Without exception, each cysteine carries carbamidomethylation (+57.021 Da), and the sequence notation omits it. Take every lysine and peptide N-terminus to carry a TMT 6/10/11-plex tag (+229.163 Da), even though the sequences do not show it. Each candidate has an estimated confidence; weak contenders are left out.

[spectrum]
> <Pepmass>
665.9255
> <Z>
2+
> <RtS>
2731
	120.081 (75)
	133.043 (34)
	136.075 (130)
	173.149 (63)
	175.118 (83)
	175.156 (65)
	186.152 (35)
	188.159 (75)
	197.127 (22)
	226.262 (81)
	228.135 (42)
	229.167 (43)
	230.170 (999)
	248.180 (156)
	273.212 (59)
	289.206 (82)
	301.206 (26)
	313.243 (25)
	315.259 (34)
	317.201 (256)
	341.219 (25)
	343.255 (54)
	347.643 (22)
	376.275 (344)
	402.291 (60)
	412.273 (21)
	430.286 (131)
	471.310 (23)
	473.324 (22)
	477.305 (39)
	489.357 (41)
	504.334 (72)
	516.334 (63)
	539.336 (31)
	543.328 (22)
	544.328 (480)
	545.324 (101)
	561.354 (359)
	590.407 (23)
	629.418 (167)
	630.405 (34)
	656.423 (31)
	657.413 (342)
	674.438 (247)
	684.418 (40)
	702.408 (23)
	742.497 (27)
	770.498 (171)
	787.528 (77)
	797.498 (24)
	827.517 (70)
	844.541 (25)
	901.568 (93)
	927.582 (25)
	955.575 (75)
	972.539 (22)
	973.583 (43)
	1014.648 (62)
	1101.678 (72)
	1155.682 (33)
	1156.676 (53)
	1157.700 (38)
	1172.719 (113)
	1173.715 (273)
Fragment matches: y1 +K at 376.275 | y2 +Q at 504.334 | y3 +G at 561.354 | y4 +L at 674.438 | y5 +I at 787.528 | y6 +N at 901.568 | y7 +L at 1014.648 | b1 +S at 317.201 | b2 +L at 430.286 | b3 +N at 544.328 | b4 +I at 657.413 | b5 +L at 770.498 | b6 +G at 827.517 | b7 +Q at 955.575 | y4-H2O at 656.423 | b2-H2O at 412.273 | a1 at 289.206 | a2 at 402.291 | a3 at 516.334 | a4 at 629.418 | a5 at 742.497 | a7 at 927.582 | LN internal at 228.135 | LNI internal at 341.219 | tag ion at 230.170
Top hit: SLNILGQK 99%
Modified residues: only the fixed ones | Elemental formula: C54[13C]8H109N13[15N]2O16 | Theoretical neutral mass: 1329.8386 Da | Share of listed intensity explained: 66% | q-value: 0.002 | Specificity: one end was not made by the enzyme | Residues whose order the peaks leave open: none

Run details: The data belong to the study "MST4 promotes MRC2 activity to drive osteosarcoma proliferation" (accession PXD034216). Species sampled: Homo sapiens. Conditions of this sample: strain: SaOS-2; material: osteosarcoma cells; tmt mix: MST4 overexpression and empty vector control, three replicates each. Protein digestion was performed with trypsin. Spectra from Orbitrap Fusion, fragmentation method HCD.